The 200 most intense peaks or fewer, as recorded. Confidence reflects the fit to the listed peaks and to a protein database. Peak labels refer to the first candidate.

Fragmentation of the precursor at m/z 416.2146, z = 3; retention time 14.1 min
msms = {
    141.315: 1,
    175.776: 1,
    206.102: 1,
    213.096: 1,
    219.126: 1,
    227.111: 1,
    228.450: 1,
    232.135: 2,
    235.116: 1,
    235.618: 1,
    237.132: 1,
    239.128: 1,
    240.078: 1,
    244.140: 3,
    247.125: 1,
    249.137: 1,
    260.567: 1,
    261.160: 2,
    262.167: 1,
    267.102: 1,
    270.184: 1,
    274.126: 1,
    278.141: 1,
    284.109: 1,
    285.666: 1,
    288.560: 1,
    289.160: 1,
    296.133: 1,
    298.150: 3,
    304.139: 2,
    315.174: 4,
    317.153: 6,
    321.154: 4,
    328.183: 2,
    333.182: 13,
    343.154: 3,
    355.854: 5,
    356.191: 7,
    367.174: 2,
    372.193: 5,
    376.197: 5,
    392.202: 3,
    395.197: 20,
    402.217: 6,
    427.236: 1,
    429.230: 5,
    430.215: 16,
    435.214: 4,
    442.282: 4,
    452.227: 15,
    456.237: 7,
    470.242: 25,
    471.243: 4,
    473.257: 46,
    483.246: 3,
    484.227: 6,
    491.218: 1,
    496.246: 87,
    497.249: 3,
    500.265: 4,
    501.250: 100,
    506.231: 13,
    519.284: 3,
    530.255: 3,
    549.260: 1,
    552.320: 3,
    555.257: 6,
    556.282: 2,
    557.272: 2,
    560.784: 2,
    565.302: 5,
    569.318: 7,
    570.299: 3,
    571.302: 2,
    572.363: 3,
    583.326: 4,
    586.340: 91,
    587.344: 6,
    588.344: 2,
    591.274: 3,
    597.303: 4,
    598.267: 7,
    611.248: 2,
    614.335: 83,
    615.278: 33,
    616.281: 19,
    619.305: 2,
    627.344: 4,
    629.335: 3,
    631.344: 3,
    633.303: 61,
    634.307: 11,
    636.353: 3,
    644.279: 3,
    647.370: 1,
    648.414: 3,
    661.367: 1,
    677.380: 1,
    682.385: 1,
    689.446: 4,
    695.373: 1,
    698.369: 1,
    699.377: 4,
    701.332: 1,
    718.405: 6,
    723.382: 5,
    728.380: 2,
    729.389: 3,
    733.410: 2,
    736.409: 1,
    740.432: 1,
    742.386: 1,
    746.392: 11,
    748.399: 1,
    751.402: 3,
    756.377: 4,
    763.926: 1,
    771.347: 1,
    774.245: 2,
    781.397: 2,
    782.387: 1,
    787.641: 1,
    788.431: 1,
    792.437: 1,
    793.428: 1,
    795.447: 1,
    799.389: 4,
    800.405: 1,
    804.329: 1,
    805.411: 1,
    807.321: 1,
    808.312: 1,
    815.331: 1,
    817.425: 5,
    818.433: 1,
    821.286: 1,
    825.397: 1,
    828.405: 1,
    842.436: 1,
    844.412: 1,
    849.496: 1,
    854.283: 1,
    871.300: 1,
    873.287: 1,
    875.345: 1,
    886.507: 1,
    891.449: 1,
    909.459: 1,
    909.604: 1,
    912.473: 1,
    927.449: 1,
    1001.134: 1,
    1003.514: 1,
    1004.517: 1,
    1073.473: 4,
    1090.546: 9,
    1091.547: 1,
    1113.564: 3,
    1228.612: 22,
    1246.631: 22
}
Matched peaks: 227.111: b2-NH3, 244.140: b2, 296.133: internal HTG, 315.174: internal TGR, 317.153: y5²⁺, 321.154: y2-NH3, 376.197: b6²⁺, 395.197: y3, 402.217: a3, 430.215: b3, 452.227: internal HTGR, 473.257: a4, 483.246: b4-H2O, 484.227: b4-NH3, 496.246: y4, 497.249: y4 isotope, 501.250: b4, 586.340: a5, 587.344: a5 isotope, 588.344: a5 2nd isotope, 597.303: b5-NH3, 614.335: b5, 615.278: y5-H2O, 616.281: y5-H2O isotope, 633.303: y5, 634.307: y5 isotope, 728.380: y6-H2O, 746.392: y6, 751.402: b6, 799.389: y7-H2O, 800.405: y7-NH3, 817.425: y7, 818.433: y7 isotope, 891.449: b8-H2O, 909.459: b8, 1003.514: y8, 1004.517: y8 isotope, 1073.473: y9-NH3, 1090.546: y9, 1091.547: y9 isotope, 1246.631: parent
Suggested sequence: RSWAIHTGRY (confidence 99%)
Mods: none | Elemental formula: C56H83N19O14 | Calculated monoisotopic mass: 1245.6367 Da | Bonds covered: 8 of 9 | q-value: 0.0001 | Protein match: Interferon regulatory factor 1 (IRF1, P10914) | Protein positions: 56-65 | Species: Homo sapiens

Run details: Origin (species): Homo sapiens. The sample: material: pleural effusion cells; clinical group: epithelioid malignant pleural mesothelioma; extract: HLA class I peptides (W6/32 immunoprecipitation). Protease: none. Spectrometer: Bruker Daltonics timsTOF series.